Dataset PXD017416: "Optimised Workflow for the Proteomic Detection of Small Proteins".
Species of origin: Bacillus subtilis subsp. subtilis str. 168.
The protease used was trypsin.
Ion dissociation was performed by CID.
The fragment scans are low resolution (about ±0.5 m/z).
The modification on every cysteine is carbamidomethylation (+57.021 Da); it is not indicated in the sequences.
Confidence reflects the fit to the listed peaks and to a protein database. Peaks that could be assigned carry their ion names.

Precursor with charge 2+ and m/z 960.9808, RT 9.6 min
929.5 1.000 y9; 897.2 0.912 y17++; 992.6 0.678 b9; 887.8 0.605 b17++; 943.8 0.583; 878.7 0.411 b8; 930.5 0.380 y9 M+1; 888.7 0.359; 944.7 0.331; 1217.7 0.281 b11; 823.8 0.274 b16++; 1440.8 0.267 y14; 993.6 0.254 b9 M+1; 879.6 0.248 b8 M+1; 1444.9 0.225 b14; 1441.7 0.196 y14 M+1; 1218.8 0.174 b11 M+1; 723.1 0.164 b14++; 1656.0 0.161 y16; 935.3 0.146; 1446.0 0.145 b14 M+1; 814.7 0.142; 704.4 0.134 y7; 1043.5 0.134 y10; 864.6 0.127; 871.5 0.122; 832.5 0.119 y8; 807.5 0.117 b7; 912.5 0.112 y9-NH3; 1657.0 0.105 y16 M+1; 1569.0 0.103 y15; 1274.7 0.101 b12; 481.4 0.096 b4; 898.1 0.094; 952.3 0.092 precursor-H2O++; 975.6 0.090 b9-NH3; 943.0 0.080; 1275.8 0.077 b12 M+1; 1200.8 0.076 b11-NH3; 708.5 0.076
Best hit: KHSKPTQANPQGGISNQE
Assignment confidence: 0.99
Competing matches: none found
PTMs: none; Mass error: +1.1 ppm; Intensity explained: 79%; Cleavages seen: 13 of 17; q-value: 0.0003; From protein: Large ribosomal subunit protein uL24 (rplX, P0CI78); Protein positions: 43-60; Measured neutral mass: 1919.947 Da; Specificity: one end was not made by the enzyme